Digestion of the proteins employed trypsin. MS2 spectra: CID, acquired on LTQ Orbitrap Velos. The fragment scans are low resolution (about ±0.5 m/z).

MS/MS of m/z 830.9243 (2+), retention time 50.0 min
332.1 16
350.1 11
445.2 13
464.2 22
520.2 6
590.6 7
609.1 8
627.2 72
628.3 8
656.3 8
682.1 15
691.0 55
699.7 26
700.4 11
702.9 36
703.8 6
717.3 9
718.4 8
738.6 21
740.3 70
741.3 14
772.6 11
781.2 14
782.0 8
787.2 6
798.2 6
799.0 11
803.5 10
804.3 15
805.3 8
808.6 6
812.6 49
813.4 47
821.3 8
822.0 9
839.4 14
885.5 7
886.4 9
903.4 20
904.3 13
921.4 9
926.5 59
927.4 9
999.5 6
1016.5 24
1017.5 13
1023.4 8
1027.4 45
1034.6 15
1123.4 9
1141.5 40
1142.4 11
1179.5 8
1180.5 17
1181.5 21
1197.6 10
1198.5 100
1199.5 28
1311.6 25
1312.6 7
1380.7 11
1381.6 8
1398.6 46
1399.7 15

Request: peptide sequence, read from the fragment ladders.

The precursor appears at m/z 830.9243 with charge 2+; its neutral mass is 1659.834 Da.

y series, reading in from the C-terminus, initial value water plus a proton (19.018):
y? 464.2: +445.2 = a gap, not read here
y? 627.2: +163.0 = Y
y? 740.3: +113.1 = L/I
y? 839.4: +99.1 = V
y? 926.5: +87.1 = S
y? 1027.4: +100.9 = T
y? 1141.5: +114.1 = N
y? 1198.5: +57.0 = G
y? 1311.6: +113.1 = L/I
y? 1398.6: +87.0 = S
Step from the last y ion to MH+: 262.2 = maybe D + F, or D + M(+15.99), or M + M, or V + Y; order not shown

Series: b; read from: N-terminus; start: a proton (1.007):
b? 350.1: +349.1 = maybe W + Y; order not shown
b? 520.2: +170.1 = maybe A + V, or G + L/I; order not shown
b? 921.4: +401.2 = a gap, not read here
b? 1034.6: +113.2 = L/I
b? 1197.6: +163.0 = Y
End of the b ladder to MH+ - H2O: 445.2 = a gap, not read here

What the steps support is [262.2 Da]SLGNTSVLY[445.2 Da]; they leave the rest open. L stands for leucine or isoleucine, which have the same mass.

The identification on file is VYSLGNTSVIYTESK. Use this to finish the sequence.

VY weighs 262.132, for the gap of 262.2.
TESK weighs 445.217, for the gap of 445.2.
The peptide's calculated mass is 1659.836 Da.

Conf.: 99%
Peak labels: y(4) = 464.2, y(5) = 627.2, y(6) = 740.3, y(7) = 839.4, y(8) = 926.5, y(9) = 1027.4, y(10) = 1141.5, y(11) = 1198.5, y(12) = 1311.6, y(12)++ = 656.3, y(13) = 1398.6, y(13)++ = 699.7, y(14)++ = 781.2, b(3) = 350.1, b(5) = 520.2, b(9) = 921.4, b(10) = 1034.6, b(11) = 1197.6, y(5)-H2O = 609.1, y(7)-H2O = 821.3, y(10)-H2O = 1123.4, y(11)-NH3 = 1181.5, y(13)-H2O = 1380.7, y(13)-H2O++ = 691.0, b(3)-H2O = 332.1, b(4)-H2O = 445.2, b(7)-H2O = 717.3, b(8)-H2O = 804.3, b(9)-H2O = 903.4, b(10)-H2O = 1016.5, b(11)-H2O = 1179.5, b(11)-NH3 or y(11)-H2O = 1180.5, parent-H2O++ = 822.0, y(5) isotope = 628.3, y(6) isotope = 741.3, y(8) isotope = 927.4, y(10) isotope = 1142.4, y(11) isotope = 1199.5, y(12) isotope = 1312.6, y(13) isotope = 1399.7